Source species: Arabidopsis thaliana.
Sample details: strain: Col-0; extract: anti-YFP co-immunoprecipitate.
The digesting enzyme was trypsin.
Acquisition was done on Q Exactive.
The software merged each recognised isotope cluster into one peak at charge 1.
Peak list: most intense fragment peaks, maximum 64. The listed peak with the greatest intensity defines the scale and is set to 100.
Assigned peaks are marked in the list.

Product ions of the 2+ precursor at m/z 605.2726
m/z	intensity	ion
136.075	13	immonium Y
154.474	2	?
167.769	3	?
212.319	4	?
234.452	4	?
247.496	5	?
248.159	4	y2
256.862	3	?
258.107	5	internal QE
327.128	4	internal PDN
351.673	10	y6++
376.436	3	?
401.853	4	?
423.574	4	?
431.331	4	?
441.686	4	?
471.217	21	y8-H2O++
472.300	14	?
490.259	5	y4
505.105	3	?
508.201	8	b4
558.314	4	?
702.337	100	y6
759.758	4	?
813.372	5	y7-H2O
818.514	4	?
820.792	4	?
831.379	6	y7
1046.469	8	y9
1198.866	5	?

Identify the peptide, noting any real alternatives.
YSQEPDNQTK (0.99)

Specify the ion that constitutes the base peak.
Ion: y6. m/z: 702.337. Corresponds to the last 6 residues (PDNQTK), charge 1+.

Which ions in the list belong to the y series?
y2, y4, y6, y7 and y9.

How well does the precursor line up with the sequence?
With a calculated m/z of 605.2727, the error comes to -0.2 ppm.

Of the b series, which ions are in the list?
b4.